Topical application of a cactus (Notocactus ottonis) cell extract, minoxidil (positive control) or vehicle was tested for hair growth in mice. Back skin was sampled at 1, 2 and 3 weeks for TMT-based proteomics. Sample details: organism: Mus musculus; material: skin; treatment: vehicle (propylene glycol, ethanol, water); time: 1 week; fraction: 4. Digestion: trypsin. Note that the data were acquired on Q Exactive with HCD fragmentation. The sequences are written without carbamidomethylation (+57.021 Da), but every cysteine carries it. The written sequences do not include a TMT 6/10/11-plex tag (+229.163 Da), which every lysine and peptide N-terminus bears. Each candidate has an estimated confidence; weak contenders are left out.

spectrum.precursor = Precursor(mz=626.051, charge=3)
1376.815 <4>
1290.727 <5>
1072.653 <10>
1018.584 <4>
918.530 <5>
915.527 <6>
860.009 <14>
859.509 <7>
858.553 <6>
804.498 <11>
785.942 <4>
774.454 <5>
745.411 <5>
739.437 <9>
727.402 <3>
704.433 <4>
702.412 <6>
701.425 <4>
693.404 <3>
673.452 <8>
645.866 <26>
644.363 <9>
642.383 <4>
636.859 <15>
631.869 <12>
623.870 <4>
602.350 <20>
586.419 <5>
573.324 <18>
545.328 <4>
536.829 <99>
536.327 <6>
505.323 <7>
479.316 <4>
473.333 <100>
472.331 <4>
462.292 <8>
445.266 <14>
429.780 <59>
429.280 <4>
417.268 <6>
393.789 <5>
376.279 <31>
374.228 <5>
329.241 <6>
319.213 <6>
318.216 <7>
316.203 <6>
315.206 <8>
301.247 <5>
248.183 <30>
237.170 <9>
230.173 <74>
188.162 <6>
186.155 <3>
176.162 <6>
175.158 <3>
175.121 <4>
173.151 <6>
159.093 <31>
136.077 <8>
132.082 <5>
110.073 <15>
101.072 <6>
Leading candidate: VKGDVDMSLPK
ID confidence: near certain, 99%
Monoisotopic mass: 1875.1108 Da
Bond coverage: 8 of 10
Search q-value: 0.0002
Measured neutral mass: 1875.131 Da
Order not fixed by the main ion series: K2-D4
Assignments:
1376.815 <4> = n/a
1290.727 <5> = b8
1072.653 <10> = b6
1018.584 <4> = y7
918.530 <5> = n/a
915.527 <6> = n/a
860.009 <14> = n/a
859.509 <7> = n/a
858.553 <6> = b4
804.498 <11> = y5
785.942 <4> = n/a
774.454 <5> = y10²⁺
745.411 <5> = n/a
739.437 <9> = n/a
727.402 <3> = n/a
704.433 <4> = n/a
702.412 <6> = b9²⁺
701.425 <4> = n/a
693.404 <3> = b9-H2O²⁺
673.452 <8> = y4
645.866 <26> = b8²⁺
644.363 <9> = n/a
642.383 <4> = n/a
636.859 <15> = b8-H2O²⁺
631.869 <12> = n/a
623.870 <4> = n/a
602.350 <20> = b7²⁺
586.419 <5> = y3
573.324 <18> = n/a
545.328 <4> = n/a
536.829 <99> = b6²⁺
536.327 <6> = n/a
505.323 <7> = n/a
479.316 <4> = b5²⁺
473.333 <100> = y2
472.331 <4> = n/a
462.292 <8> = n/a
445.266 <14> = n/a
429.780 <59> = b4²⁺
429.280 <4> = n/a
417.268 <6> = n/a
393.789 <5> = n/a
376.279 <31> = y1
374.228 <5> = n/a
329.241 <6> = b1
319.213 <6> = n/a
318.216 <7> = n/a
316.203 <6> = n/a
315.206 <8> = n/a
301.247 <5> = a1
248.183 <30> = n/a
237.170 <9> = y2²⁺
230.173 <74> = tag ion
188.162 <6> = n/a
186.155 <3> = n/a
176.162 <6> = n/a
175.158 <3> = n/a
175.121 <4> = n/a
173.151 <6> = n/a
159.093 <31> = n/a
136.077 <8> = n/a
132.082 <5> = n/a
110.073 <15> = n/a
101.072 <6> = n/a